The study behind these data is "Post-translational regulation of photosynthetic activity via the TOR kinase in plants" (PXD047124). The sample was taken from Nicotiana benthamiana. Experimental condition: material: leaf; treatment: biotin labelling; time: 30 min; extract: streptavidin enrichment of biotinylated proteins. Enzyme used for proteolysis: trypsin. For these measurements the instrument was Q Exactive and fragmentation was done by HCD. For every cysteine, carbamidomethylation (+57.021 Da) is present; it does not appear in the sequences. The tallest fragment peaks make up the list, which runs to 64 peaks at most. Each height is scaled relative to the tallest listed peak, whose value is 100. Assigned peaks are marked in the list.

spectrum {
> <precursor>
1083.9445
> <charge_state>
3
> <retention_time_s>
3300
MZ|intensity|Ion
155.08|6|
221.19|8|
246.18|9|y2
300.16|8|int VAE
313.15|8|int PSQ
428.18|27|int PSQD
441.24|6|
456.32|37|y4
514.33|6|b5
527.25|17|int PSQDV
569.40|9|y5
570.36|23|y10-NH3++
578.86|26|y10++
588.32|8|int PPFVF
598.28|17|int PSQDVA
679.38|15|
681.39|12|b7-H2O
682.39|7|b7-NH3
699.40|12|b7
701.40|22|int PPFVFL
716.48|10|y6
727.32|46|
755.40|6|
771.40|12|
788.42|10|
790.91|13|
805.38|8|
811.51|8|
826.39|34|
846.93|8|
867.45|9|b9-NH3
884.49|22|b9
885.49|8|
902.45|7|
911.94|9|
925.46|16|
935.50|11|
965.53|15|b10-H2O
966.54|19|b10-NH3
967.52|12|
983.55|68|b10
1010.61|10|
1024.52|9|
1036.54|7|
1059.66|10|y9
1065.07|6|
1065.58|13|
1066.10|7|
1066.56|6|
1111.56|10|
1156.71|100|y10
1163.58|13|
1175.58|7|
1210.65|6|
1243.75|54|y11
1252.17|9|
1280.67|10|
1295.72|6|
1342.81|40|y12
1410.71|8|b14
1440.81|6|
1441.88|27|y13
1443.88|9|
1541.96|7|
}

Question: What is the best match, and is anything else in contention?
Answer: IVSTLNAGQVPSQDVAEVVVSPPFVFLPLVK
Assignment confidence: 99%
Close rivals: n/a

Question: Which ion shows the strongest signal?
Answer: The ion observed at m/z 1156.71 is y10. It represents the last 10 residues (PPFVFLPLVK), charge 1+.